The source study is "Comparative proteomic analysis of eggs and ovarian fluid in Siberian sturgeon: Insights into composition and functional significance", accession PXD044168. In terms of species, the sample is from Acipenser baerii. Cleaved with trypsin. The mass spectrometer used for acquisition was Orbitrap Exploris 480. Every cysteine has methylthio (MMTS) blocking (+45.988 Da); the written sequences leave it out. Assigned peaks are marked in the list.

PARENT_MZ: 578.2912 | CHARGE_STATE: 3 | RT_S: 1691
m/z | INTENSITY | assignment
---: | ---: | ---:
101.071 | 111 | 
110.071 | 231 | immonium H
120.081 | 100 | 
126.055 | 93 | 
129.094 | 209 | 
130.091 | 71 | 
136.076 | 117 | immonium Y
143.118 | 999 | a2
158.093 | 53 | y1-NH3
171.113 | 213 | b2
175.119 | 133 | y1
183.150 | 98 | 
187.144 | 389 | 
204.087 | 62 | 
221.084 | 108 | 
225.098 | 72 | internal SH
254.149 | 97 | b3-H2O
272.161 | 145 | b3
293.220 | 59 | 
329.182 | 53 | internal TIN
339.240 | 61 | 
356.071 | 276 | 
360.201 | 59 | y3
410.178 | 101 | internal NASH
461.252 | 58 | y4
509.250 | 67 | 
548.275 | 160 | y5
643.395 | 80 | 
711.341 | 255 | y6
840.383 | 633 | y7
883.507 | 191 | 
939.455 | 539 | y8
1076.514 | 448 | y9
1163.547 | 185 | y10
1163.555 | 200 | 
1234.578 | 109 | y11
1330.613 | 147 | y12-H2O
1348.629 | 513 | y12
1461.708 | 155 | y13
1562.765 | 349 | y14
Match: GITINASHVEYSTANR
Conf.: near certain
Modified residues: none | Monoisotopic mass: 1731.8540 Da | Precursor error: -1.3 ppm | Bonds covered: 13 of 15 | Neutral mass: 1731.852 Da | Order taken from the database: G1-I2, A14-N15